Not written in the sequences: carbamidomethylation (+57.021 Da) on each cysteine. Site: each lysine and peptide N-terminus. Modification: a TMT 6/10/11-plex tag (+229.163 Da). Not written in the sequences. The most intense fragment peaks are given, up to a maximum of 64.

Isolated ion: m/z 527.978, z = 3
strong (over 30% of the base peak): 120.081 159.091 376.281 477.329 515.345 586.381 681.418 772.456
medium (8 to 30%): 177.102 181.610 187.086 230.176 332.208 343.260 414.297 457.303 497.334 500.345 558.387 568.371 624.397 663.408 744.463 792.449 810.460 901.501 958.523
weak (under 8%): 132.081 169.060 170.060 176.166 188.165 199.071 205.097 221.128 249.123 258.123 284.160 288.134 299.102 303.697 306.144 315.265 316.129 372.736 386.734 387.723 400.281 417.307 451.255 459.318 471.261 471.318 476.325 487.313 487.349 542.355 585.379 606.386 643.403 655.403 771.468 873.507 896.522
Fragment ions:
ion	m/z
y1 +K	376.28
y2 +T	477.33
y3 +F	624.40
y4 +G	681.42
y5 +E	810.46
b1 +L	343.26
b2 +A	414.30
b3 +T	515.35
b4 +A	586.38
b5 +W	772.46
b6 +E	901.50
b7 +G	958.52
y2-H2O	459.32
y3-H2O	606.39
y3-H2O++	303.70
y4-H2O	663.41
y4-H2O++	332.21
y5-H2O	792.45
b3-H2O	497.33
b4-H2O	568.37
a1	315.27
a3	487.35
a4	558.39
a5	744.46
a6	873.51
internal GF-CO	177.10
internal GF	205.10
internal AW	258.12
Imm-F	120.08
Imm-W	159.09
Likeliest peptide: LATAWEGFTK
Assignment confidence: 0.99
Modifications: only the fixed ones
Intensity explained: 79%
Bonds covered: 9 of 9
Neutral mass: 1580.912 Da

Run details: Species: Escherichia coli. Proteins were subjected to digestion with trypsin. The measurements used Orbitrap Fusion as the mass spectrometer and HCD for fragmentation.